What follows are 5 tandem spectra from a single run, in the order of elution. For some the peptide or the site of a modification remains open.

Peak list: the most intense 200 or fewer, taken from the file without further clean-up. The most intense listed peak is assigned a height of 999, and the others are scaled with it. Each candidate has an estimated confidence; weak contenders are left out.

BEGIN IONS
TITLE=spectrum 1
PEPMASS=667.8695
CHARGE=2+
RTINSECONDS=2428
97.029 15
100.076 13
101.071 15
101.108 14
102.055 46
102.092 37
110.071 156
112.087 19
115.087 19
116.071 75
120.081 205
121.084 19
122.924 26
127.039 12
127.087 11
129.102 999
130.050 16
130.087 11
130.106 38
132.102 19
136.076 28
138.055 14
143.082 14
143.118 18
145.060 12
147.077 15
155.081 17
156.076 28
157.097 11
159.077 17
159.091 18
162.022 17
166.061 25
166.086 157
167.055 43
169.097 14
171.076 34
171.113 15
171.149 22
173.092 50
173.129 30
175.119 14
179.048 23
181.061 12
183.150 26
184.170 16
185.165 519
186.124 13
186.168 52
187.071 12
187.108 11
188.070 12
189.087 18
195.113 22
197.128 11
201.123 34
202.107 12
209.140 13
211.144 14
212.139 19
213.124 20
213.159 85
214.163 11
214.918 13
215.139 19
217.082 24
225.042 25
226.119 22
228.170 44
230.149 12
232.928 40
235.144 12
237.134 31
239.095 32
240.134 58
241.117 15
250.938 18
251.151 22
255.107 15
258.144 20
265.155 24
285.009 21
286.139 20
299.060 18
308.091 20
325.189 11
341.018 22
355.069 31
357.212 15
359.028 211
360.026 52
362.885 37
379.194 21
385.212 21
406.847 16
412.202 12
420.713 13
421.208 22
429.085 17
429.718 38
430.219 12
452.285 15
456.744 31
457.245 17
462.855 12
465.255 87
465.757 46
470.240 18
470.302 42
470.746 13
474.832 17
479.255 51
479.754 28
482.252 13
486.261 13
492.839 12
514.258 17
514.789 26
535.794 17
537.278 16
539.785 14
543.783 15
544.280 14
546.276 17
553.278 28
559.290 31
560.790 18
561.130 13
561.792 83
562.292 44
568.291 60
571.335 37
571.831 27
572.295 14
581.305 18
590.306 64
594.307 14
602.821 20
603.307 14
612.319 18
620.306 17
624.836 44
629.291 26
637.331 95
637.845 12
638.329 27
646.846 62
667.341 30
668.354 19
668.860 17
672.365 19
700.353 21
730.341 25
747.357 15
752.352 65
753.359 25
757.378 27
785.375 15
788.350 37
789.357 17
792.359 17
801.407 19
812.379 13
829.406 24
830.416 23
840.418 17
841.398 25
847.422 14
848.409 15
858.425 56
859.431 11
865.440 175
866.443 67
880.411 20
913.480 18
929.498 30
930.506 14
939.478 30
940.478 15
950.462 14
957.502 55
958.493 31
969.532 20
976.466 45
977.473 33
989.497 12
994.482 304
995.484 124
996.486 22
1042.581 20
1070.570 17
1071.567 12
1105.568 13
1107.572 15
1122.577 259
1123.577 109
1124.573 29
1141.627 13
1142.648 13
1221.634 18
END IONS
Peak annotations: y1 (166.086), y2 (265.155), y5 (637.331), y6 (752.352), y7 (865.440), y8 (994.482), y9 (1122.577), y9 2+ (561.792), y10 (1221.634), b2 (213.159), b4 (470.302), b8 (969.532), b9 (1070.570), b9 2+ (535.794), y5-NH3 (620.306), y7-H2O (847.422), y7-NH3 (848.409), y8-H2O (976.466), y9-NH3 2+ (553.278), b4-H2O (452.285), a2 (185.165), a9 (1042.581), VKE internal (357.212), ELDR internal (514.258), K immonium (101.108), E immonium (102.055), R-NH3 immonium (112.087), F immonium (120.081), F immonium iso1 (121.084), a2 iso1 (186.168), b2 iso1 (214.163), y9 2+ iso1 (562.292), y5 iso1 (638.329), y6 iso1 (753.359), y7 iso1 (866.443), y8-H2O iso1 (977.473), y8 iso1 (995.484), y8 iso2 (996.486), b9 iso1 (1071.567), y9 iso1 (1123.577), y9 iso2 (1124.573)
Interpretation: LVKELDRDTVF
ID confidence: 0.99
Modified residues: none
Chemical formula: C60H99N15O19
Precursor error: +0.2 ppm
Protein match: Alpha-1-antitrypsin (SERPINA1, P01009)
Neutral mass: 1333.724 Da

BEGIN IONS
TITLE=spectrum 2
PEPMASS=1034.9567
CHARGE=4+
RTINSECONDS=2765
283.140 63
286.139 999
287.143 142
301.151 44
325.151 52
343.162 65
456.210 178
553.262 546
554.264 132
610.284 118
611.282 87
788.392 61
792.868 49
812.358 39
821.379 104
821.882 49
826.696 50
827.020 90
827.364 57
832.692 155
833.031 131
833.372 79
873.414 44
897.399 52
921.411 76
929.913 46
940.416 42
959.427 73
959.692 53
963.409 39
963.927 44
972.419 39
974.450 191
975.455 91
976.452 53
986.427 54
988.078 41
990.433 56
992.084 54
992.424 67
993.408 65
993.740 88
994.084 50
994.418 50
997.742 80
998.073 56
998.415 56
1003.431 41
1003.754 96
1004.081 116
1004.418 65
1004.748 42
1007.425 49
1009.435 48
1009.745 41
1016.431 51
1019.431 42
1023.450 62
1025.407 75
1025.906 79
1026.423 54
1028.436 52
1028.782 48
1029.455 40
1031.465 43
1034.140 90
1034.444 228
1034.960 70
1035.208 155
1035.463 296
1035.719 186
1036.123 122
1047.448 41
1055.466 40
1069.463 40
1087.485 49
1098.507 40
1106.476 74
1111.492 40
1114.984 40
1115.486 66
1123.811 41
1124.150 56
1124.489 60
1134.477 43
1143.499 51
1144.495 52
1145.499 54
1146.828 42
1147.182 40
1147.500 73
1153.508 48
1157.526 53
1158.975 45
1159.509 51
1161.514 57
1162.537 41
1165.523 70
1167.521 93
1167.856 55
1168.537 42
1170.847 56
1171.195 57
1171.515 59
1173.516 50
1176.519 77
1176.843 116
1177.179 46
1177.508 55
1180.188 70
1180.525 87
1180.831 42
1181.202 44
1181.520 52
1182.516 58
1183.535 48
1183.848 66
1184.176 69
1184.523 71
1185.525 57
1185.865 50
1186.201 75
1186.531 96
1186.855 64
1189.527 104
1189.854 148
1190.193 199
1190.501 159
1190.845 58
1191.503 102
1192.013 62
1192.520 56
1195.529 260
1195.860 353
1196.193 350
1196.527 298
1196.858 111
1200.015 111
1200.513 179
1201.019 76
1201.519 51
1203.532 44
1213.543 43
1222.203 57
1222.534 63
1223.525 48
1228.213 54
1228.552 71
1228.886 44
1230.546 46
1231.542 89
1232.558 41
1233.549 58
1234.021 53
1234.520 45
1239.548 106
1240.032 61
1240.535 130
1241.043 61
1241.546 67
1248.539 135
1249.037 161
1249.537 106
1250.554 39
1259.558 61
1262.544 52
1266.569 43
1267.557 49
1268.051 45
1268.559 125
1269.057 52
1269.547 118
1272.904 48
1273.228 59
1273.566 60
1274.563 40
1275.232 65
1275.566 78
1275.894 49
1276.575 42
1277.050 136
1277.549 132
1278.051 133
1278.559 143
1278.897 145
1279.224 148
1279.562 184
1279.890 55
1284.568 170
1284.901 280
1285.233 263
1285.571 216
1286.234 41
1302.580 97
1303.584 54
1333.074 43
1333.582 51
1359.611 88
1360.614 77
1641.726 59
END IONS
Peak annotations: nothing assigned
Interpretation: no confident match
Neutral mass: 4135.798 Da

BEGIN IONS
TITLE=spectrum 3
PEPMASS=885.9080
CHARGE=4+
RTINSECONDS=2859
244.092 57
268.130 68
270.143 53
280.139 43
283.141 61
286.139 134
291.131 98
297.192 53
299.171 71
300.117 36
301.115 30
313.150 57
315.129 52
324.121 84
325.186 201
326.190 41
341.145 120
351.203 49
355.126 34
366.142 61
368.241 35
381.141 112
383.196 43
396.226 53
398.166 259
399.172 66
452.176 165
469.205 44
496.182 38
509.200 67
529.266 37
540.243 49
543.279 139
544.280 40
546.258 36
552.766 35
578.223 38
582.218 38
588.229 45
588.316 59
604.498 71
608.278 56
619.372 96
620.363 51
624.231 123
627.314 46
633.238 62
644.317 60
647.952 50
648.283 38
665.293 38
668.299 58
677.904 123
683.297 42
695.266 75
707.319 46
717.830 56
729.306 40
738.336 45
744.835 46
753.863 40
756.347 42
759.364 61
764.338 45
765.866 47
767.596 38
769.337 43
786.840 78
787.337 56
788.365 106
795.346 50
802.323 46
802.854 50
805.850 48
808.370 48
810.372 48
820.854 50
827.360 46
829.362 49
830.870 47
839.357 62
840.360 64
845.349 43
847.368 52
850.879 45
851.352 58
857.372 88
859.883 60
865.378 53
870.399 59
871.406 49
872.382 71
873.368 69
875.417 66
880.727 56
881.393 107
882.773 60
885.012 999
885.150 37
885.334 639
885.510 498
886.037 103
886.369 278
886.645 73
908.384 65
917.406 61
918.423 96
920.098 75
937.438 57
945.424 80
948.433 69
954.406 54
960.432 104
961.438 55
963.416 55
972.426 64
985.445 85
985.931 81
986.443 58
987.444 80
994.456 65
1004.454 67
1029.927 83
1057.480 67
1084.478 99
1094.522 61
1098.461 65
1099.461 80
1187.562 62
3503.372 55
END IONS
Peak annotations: nothing assigned
Interpretation: none found
Neutral mass: 3539.603 Da

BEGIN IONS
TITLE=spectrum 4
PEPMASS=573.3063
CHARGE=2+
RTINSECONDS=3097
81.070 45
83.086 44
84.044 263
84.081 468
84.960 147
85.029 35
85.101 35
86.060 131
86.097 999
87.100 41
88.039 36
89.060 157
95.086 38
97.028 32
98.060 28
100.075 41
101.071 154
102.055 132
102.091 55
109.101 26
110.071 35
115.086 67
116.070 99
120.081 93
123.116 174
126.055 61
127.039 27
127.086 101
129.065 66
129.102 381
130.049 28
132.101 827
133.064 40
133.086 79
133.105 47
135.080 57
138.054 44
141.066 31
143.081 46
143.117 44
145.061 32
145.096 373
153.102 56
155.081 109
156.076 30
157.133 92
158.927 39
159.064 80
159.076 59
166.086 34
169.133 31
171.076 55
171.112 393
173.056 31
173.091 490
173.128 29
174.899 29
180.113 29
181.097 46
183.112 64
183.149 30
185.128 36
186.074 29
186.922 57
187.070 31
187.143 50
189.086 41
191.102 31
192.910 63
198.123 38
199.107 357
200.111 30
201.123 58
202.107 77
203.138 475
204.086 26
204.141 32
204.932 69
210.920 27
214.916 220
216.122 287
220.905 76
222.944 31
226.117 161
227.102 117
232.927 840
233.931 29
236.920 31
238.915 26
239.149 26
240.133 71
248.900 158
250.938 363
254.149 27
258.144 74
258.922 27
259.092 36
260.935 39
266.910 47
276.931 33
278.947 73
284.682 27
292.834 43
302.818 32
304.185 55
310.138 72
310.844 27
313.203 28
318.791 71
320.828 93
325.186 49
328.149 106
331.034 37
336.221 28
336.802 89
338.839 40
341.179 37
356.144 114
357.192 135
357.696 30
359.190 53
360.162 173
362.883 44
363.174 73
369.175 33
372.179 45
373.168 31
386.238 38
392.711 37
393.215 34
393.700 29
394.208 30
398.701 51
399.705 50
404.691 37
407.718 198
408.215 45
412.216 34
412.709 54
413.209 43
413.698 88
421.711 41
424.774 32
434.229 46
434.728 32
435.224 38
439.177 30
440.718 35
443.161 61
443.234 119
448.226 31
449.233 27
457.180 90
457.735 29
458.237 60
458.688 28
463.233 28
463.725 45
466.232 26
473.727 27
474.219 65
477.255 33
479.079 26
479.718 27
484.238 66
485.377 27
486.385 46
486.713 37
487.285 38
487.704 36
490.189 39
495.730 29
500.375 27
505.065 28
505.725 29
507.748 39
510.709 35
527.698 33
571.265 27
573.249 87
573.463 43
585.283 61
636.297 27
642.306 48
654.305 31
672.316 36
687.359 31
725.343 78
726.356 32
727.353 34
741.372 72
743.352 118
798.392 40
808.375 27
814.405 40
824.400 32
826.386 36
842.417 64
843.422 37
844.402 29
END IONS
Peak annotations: y1 (132.101), y2 (203.138), y3 (304.185), b2 (199.107), b3 (328.149), b5 (585.283), b6 (672.316), b7 (743.352), b7 2+ (372.179), b8 (842.417), b8 2+ (421.711), y2-H2O (185.128), b2-H2O (181.097), b3-H2O (310.138), b4-H2O (439.177), b6-H2O (654.305), b7-H2O (725.343), b7-H2O 2+ (363.174), b8-H2O (824.400), b8-H2O 2+ (412.709), b9-H2O 2+ (463.233), b9-NH3 2+ (463.725), a2 (171.112), SAV-H2O internal (240.133), SAV internal (258.144), PEE internal (356.144), SAVT internal (359.190), KSAV internal (386.238), EEKS internal (474.219), PEEK internal (484.238), PEEKS internal (571.265), PEEKSA internal (642.306), E-H2O immonium (84.044), K-NH3 immonium (84.081), L/I immonium (86.097), E immonium (102.055), L/I immonium iso1 (87.100), y1 iso1 (133.105), b2 iso1 (200.111), y2 iso1 (204.141), b8-H2O 2+ iso1 (413.209), b8 iso1 (843.422)
Interpretation: TPEEKSAVTAL
ID confidence: 0.95
Modified residues: none
Chemical formula: C49H84N12O19
Precursor error: +0.4 ppm
Protein match: Hemoglobin subunit beta (HBB, P68871)
Neutral mass: 1144.598 Da

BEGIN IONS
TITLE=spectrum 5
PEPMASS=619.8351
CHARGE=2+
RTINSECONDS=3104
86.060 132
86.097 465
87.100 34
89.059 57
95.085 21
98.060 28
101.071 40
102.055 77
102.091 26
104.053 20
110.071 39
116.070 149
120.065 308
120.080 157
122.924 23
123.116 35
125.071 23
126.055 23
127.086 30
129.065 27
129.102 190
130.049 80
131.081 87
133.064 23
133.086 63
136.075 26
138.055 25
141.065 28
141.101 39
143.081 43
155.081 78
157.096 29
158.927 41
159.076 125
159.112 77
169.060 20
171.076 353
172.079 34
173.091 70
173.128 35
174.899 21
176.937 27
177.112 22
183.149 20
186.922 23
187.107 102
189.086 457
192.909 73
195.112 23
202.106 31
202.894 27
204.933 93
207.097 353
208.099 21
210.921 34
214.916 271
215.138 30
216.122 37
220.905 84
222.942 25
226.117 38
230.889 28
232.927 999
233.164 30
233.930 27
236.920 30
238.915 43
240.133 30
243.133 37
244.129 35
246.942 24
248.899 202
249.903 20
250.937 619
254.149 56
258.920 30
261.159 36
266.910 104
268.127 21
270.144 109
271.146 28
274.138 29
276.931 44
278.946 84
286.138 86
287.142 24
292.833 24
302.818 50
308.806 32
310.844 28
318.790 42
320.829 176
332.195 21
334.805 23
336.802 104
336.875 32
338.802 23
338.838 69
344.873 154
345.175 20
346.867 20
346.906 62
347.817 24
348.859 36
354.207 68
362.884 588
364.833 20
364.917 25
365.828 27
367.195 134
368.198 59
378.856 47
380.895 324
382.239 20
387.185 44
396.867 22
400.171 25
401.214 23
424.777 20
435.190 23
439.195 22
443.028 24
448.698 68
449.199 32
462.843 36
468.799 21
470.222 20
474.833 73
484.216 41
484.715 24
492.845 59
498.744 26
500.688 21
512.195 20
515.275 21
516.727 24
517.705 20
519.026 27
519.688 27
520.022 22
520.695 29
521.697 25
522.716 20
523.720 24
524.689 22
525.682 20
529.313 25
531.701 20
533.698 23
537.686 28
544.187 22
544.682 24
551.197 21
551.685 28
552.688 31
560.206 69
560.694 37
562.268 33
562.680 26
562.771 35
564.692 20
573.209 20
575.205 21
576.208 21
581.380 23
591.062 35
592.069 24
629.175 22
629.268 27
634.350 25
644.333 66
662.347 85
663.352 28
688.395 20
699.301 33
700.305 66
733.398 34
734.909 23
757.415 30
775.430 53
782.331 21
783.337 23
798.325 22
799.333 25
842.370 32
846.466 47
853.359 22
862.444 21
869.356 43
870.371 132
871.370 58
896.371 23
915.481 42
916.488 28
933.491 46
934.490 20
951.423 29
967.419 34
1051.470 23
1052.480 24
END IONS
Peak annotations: y1 (120.065), y2 (207.097), b2 (159.076), b4 (387.185), b5 (515.275), b6 (662.347), b7 (775.430), b8 (846.466), b9 (933.491), y1-H2O (102.055), y2-H2O (189.086), b2-H2O (141.065), b3-H2O (254.149), b6-H2O (644.333), b7-H2O (757.415), b9-H2O (915.481), a2 (131.081), a6 (634.350), SVS internal (274.138), FLA internal (332.195), ASVS internal (345.175), L/I immonium (86.097), F immonium (120.080), L/I immonium iso1 (87.100), y2 iso1 (208.099), b6 iso1 (663.352), b9-H2O iso1 (916.488), b9 iso1 (934.490)
Interpretation: ASLDKFLASVST
ID confidence: 0.98
Modified residues: none
Chemical formula: C55H91N13O19
Precursor error: +0.2 ppm
Protein match: Hemoglobin subunit alpha (HBA1, P69905)
Neutral mass: 1237.656 Da

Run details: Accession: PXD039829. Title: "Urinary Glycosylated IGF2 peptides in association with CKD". The biological material was derived from Homo sapiens. The sample: material: urine; method: CE-MS/MS, Orbitrap Velos, positive mode, HCD. Enzyme field: none; sample not digested.